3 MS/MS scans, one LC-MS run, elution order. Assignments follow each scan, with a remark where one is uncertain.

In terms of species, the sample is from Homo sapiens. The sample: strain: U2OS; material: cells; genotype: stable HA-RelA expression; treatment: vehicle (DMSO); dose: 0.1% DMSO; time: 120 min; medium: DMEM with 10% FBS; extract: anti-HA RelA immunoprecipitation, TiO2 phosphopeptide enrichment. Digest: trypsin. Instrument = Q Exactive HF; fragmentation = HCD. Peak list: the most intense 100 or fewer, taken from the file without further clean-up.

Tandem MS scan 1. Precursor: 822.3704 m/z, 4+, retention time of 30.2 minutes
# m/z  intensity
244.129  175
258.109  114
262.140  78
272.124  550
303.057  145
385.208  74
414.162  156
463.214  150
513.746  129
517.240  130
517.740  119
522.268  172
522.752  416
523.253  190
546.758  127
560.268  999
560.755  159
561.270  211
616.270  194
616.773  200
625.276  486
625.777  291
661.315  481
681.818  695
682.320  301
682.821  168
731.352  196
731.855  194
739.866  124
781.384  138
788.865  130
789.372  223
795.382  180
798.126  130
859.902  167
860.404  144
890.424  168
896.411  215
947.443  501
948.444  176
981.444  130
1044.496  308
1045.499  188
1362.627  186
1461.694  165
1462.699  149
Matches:
1. SPSQDFSFIEDTEILDS(ph)AMYRSRANLGR picked at isotope +1, probability 0.20
2. SPSQDFSFIEDTEILDSAMYRS(ph)RANLGR picked at isotope +1, probability 0.15
3. SPSQ(deam)DFSFIEDTEILDS(ph)AMYRSRANLGR, probability 0.10
Interpreted peaks (top candidate):
272.12: b3
789.37: y13(2+) 13C
731.35: y12(2+)
731.86: y12(2+) 13C
244.13: a3
1461.69: y12
1462.70: y12 13C
788.87: y13(2+)
739.87: y13-98(2+)

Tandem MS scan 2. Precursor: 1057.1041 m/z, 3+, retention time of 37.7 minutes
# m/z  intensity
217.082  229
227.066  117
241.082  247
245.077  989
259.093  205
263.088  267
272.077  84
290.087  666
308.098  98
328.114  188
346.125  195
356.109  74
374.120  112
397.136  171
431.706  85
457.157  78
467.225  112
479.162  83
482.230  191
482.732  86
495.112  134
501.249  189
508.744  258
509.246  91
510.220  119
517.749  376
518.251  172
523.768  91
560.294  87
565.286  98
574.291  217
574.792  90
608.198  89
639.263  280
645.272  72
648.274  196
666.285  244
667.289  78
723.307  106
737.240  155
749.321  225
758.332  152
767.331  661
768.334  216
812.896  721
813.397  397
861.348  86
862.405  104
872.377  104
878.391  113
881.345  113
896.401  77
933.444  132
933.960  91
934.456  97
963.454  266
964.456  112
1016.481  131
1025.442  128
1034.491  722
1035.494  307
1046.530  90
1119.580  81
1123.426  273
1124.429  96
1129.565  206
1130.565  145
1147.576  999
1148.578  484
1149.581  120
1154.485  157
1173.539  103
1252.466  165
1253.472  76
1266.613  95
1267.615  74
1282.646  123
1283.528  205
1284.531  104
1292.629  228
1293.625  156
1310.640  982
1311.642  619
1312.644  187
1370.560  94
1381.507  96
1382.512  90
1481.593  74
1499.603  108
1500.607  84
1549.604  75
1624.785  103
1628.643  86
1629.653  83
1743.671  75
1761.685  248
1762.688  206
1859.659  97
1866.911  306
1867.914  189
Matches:
1. TPDTNHTPVALYPDS(ph)DLEKEEEESEED, probability 0.98
PTMs: phosphorylation on S15 | Cleavages seen: 10 of 26 | Order not shown by the fragments: T1-H6, P8-V9, P13-L17, K19-E23, S24-E25, E26-D27
Interpreted peaks:
1147.58: b11
245.08: y2-18
1310.64: b12
1034.49: b10
767.33: b7
1311.64: b12 13C
1148.58: b11 13C
517.75: b10(2+)
1035.49: b10 13C
1123.43: y9
263.09: y2
963.45: b9
508.74: b10-18(2+)
1761.69: y15-98
241.08: int(EE-18)
666.29: b6
217.08: int(DT)
1292.63: b12-18
749.32: b7-18
574.29: b11(2+)
768.33: b7 13C
1129.57: b11-18
1762.69: y15-98 13C
259.09: int(EE)
648.27: b6-18
346.13: int(EES)
482.23: b9(2+)
328.11: int(EES-18)
1312.64: b12 13C2
518.25: b10(2+) 13C
1252.47: y10
1293.63: b12-18 13C
737.24: int(PDS(ph)DLE)
1130.57: b11-18 13C
495.11: int(PDS(ph)D)
1016.48: b10-18
1282.65: a12
1149.58: b11 13C2
881.35: y15-98(2+)
374.12: y3-18
964.46: b9 13C
565.29: b11-18(2+)
1859.66: y15
1124.43: y9 13C
509.25: b10-18(2+) 13C
574.79: b11(2+) 13C
608.20: int(PDS(ph)DL)
482.73: b9(2+) 13C
479.16: y4
1119.58: a11
667.29: b6 13C
1253.47: y10 13C
1549.60: y13-98

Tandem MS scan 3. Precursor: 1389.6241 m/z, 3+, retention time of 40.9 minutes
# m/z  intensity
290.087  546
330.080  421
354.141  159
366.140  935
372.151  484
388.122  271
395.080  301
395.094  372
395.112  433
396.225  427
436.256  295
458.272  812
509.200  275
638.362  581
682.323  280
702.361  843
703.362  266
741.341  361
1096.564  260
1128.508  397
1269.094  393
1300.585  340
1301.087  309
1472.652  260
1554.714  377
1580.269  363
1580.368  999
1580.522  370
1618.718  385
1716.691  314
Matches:
1. QNEPGLQTEDVQKPPLQMDNSVFLDDDS(ph)NQPM(ox)PVSR picked at isotope +2, probability 0.50
Interpreted peaks:
702.36: y6
458.27: y4
638.36: y6-64
372.15: b3
396.23: int(PGLQ)
1128.51: y10-98
1618.72: y14-98
1300.59: y23-98(2+)
1716.69: y14
1301.09: y23-98(2+) 13C
436.26: int(PPLQ)
682.32: int(PPLQMD)
509.20: b5-17
703.36: y6 13C
354.14: b3-18